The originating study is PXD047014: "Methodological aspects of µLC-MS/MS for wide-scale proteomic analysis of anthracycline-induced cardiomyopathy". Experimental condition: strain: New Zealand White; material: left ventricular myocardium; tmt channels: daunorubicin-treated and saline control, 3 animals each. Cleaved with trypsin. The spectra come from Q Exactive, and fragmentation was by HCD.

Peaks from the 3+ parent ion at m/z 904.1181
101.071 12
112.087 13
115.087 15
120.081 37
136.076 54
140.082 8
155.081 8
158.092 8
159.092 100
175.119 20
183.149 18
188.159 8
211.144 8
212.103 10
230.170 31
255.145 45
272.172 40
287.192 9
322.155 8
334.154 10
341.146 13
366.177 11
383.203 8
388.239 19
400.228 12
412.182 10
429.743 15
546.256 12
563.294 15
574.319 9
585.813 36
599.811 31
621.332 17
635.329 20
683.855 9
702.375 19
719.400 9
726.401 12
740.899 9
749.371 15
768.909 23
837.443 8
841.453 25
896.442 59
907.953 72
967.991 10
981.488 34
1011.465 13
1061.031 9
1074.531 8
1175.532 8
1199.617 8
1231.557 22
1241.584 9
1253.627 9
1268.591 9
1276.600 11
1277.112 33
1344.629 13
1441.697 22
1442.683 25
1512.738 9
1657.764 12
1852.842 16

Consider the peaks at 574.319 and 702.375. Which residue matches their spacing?
The match is glutamine (Q): gap 128.056, residue mass 128.059.

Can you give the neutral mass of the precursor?
In daltons, 2709.332, from (m/z − 1.00728) × 3.

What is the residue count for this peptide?
21 residues in total.

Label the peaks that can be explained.
* 101.071 = imm(Q)
* 112.087 = imm(R-NH3)
* 120.081 = imm(F)
* 136.076 = imm(Y)
* 155.081 = internal-PG
* 158.092 = y1-NH3
* 159.092 = imm(W)
* 175.119 = y1
* 183.149 = internal-PL-CO
* 211.144 = internal-PL
* 212.103 = internal-PGG
* 230.170 = whole tag
* 255.145 = y2-NH3
* 272.172 = y2
* 287.192 = b1
* 334.154 = internal-FW
* 341.146 = internal-PGGE
* 383.203 = y3-NH3
* 388.239 = b2
* 400.228 = y3
* 412.182 = internal-PGGEA
* 429.743 = b5^2
* 546.256 = internal-PLGYD
* 563.294 = y4
* 574.319 = b3
* 599.811 = b9^2
* 635.329 = b10^2
* 683.855 = b11^2
* 702.375 = b4
* 749.371 = y5
* 768.909 = b13^2
* 841.453 = b5-NH3
* 896.442 = y6
* 907.953 = b15^2
* 981.488 = b16^2
* 1011.465 = y7
* 1074.531 = b17^2
* 1231.557 = y9
* 1344.629 = y10
* 1441.697 = y11
* 1512.738 = y12
* 1852.842 = y16

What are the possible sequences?
[TMT6plex]-GTWQRPGGEAPLGYDFWYQPR (prob. 99%)

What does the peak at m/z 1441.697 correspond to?
It is y11 at m/z 1441.697: the last 11 residues (PLGYDFWYQPR), charge 1+.

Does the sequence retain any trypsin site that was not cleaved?
The peptide contains none.